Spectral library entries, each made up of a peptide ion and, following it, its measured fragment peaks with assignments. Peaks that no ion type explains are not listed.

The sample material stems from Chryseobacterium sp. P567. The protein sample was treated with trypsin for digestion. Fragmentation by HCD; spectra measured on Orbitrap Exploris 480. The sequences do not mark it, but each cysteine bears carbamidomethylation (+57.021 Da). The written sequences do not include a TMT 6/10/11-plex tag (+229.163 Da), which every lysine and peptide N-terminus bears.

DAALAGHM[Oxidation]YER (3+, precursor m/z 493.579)
110.0710[999] "Imm-H"; 112.0868[44] "Imm-R-NH3"; 136.0757[30] "Imm-Y"; 158.0922[38] "y1-NH3+";
167.0924[119] "GH-CO internal"; 175.1187[297] "y1+"; 195.0874[101] "GH internal"; 230.1696[72] "tag ion";
266.1246[28] "AGH internal"; 304.1607[59] "y2+"; 344.1636[283] "y5-CH4SO++"; 345.1963[71] "b1+";
372.6744[80] "y6-CH4SO++"; 376.1644[83] "y5++"; 388.2388[41] "a2+"; 404.6740[35] "y6++";
408.1931[67] "y7-CH4SO++"; 416.2346[268] "b2+"; 433.2397[108] "b7++"; 440.1925[35] "y7++";
450.1977[34] "y3-NH3+"; 459.2759[120] "a3+"; 467.2242[232] "y3+"; 472.2465[297] "precursor-CH4SO+++";
487.2707[930] "b3+"; 506.7582[34] "b8++"; 550.2614[694] "y4-CH4SO+"; 572.3594[115] "a4+";
600.3549[597] "b4+"; 614.2587[130] "y4+"; 671.3922[256] "b5+"; 687.3209[113] "y5-CH4SO+";
728.4123[559] "b6+"; 744.3412[279] "y6-CH4SO+"; 808.3386[46] "y6+"; 815.3778[192] "y7-CH4SO+";
879.3754[39] "y7+"; 928.4660[37] "y8-CH4SO+"
Match confidence: 0.99

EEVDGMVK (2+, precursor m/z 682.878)
230.1702[749] "tag ion"; 331.2184[156] "a1+"; 359.2130[368] "b1+"; 376.2759[549] "y1+";
460.2610[133] "a2+"; 475.3443[242] "y2+"; 488.2555[499] "b2+"; 559.3280[89] "a3+";
587.3239[199] "b3+"; 606.3848[72] "y3+"; 663.4062[999] "y4+"; 673.8734[206] "precursor-H2O++";
702.3504[987] "b4+"; 759.3718[227] "b5+"; 761.4067[16] "y5-NH3+"; 778.4324[355] "y5+";
862.4166[153] "a6+"; 877.5012[251] "y6+"; 890.4118[456] "b6+"; 961.4855[55] "a7+";
988.5322[41] "y7-H2O+"; 989.4797[349] "b7+"; 1006.5438[240] "y7+"
Match confidence: 0.99

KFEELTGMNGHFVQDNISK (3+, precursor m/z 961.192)
110.0711[725] "Imm-H"; 120.0807[73] "Imm-F"; 167.0926[92] "GH-CO internal"; 195.0875[125] "GH internal";
230.1701[555] "tag ion"; 285.1342[115] "HF internal"; 376.2758[395] "y1+"; 463.3078[691] "y2+";
496.7953[231] "b4++"; 553.3342[131] "b5++"; 576.3926[190] "y3+"; 587.4291[189] "b1+";
603.8596[204] "b6++"; 632.3710[326] "b7++"; 658.8619[120] "y9++"; 690.4347[731] "y4+";
697.8924[201] "b8++"; 754.9127[360] "b9++"; 783.4223[651] "b10++"; 805.4604[491] "y5+";
843.4429[168] "b11-NH3++"; 851.9514[999] "b11++"; 863.5370[108] "b3+"; 915.5059[94] "y6-H2O+";
916.4930[312] "y6-NH3+"; 916.9786[103] "b12-NH3++"; 917.4846[162] "b12-NH3++ isotope"; 925.4869[441] "b12++";
933.5146[956] "y6+"; 955.1804[138] "precursor-H2O+++"; 955.5129[385] "precursor-NH3+++"; 975.0185[193] "b13++";
992.5819[224] "b4+"; 1032.5876[815] "y7+"; 1096.5592[112] "b15++"; 1097.0624[194] "b15++ isotope";
1105.6714[189] "b5+"; 1153.5840[94] "b16++"; 1179.6575[662] "y8+"; 1206.7136[123] "b6+";
1263.7245[129] "b7+"; 1394.7655[125] "b8+"; 1508.8232[196] "b9+"; 1565.8402[325] "b10+"
Match confidence: 0.99